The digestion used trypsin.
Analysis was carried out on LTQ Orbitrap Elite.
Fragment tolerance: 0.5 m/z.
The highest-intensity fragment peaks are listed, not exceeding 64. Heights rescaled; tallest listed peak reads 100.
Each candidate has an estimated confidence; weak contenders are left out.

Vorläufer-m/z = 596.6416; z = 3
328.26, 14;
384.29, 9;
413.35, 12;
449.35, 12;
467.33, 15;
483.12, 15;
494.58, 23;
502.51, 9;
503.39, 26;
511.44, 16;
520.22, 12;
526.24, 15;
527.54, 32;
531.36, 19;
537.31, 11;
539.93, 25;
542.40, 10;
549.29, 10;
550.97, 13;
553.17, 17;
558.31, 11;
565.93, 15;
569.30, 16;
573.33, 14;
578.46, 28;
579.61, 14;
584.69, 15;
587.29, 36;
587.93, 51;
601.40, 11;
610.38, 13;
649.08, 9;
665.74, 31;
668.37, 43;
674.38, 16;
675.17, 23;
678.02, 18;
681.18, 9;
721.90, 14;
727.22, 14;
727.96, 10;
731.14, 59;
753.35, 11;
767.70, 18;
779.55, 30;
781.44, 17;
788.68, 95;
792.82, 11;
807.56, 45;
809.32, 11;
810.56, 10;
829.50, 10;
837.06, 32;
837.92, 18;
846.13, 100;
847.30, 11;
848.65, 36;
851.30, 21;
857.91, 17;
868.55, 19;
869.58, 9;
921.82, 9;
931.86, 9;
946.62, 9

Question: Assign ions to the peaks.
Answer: 531.36: y4, 668.37: y5 +H, 868.55: y7 +TV, 503.39: y8^2 +H, 610.38: y10^2 +TL, 674.38: y11^2 +Q, 731.14: y12^2 +L, 788.68: y13^2 +D, 846.13: y14^2 +D, 328.26: b3 +PDD, 569.30: b5 +LQ, 511.44: b9^2, 807.56: b14^2, 869.58: y7+i

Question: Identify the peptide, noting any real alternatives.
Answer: PDDLQTLHTVHLQDR
Est. probability: 0.99

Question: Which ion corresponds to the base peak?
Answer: The peak at m/z 846.13 comes from y14^2, that is, the last 14 residues (DDLQTLHTVHLQDR), charge 2+.

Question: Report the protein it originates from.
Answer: Calpain-5 (CAPN5, A0A8C0P1B0), residues 601 to 615.

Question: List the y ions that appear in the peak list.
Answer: y4, y5, y7, y8, y10, y11, y12, y13 and y14.